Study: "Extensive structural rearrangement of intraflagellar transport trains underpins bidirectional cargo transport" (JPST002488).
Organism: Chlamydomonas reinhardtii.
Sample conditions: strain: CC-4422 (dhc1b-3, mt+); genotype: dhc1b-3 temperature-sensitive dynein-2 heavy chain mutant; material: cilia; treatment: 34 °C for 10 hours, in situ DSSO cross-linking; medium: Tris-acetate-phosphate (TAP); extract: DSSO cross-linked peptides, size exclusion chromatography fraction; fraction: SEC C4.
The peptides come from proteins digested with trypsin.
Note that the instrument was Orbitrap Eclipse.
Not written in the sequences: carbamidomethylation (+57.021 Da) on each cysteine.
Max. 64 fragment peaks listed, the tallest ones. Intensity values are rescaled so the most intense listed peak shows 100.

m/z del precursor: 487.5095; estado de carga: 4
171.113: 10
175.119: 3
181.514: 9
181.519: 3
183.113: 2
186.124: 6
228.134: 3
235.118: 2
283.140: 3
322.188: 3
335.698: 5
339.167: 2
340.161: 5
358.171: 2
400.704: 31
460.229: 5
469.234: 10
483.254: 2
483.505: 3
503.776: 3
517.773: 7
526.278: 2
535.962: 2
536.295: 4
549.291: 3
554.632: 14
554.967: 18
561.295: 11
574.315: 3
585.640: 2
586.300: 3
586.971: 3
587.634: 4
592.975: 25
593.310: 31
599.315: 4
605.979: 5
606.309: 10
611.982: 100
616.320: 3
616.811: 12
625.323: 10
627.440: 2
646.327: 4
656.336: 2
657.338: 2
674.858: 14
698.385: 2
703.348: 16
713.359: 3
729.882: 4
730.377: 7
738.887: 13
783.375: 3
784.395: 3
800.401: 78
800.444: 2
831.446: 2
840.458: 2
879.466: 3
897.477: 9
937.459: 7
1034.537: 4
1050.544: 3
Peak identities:
b2: 171.113
y1: 175.119
GK internal: 186.124
QV internal: 228.134
HP internal: 235.118
ALH internal: 322.188
GDGK internal: 358.171
y7++: 400.704
y8-H2O++: 460.229
y8++: 469.234
prec-NH3++++: 483.254
prec-NH3++++ isotope: 483.505
y15+++: 554.632
y15+++ isotope: 554.967
y10++: 561.295
b11++: 574.315
y16+++: 592.975
y16+++ isotope: 593.310
b6: 599.315
y17+++: 611.982
y11-H2O++: 616.320
y11-NH3++: 616.811
y11++: 625.323
y5: 646.327
y12++: 674.858
b7: 698.385
y6: 703.348
y13-H2O++: 729.882
y13-NH3++: 730.377
y13++: 738.887
y7-NH3: 783.375
y7: 800.401
y15++: 831.446
b9-H2O: 879.466
b9: 897.477
y8: 937.459
y9: 1050.544
Sequence: LGDGKQVQALHPGSQQQR - 99%
Molecular formula: C81H135N29O27 | Monoisotopic mass: 1946.0082 Da | Share of listed intensity explained: 83% | Bonds covered: 13 of 17